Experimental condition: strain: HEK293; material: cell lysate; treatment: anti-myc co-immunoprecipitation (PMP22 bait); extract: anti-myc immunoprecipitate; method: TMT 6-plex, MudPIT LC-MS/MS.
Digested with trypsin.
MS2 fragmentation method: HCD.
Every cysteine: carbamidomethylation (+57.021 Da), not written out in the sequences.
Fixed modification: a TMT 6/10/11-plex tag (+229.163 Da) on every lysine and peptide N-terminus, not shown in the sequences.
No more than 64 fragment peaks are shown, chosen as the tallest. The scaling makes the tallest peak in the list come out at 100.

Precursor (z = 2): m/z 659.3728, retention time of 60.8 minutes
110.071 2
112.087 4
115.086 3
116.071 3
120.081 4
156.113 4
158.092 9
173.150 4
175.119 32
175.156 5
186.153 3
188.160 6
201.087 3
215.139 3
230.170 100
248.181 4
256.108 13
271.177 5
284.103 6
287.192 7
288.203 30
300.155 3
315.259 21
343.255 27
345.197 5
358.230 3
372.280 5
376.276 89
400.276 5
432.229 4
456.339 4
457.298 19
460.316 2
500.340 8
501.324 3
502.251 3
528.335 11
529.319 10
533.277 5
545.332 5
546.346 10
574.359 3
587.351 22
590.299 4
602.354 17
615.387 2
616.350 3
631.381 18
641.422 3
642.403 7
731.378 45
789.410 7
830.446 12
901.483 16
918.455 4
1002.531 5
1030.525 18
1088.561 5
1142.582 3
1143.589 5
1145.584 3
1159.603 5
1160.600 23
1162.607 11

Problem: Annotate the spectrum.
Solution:
ion	m/z
y(1)	175.119
y(2)	288.203
y(5)	587.351
b(1)	287.192
b(2)	400.276
b(3)	529.319
y(1)-NH3	158.092
y(2)-NH3	271.177
a(2)	372.280
a(3)	501.324
int. VAE	300.155
immonium R-NH3	112.087
intact tag	230.170

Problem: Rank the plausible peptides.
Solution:
  GLEW(+15.99)VAEIR - 0.90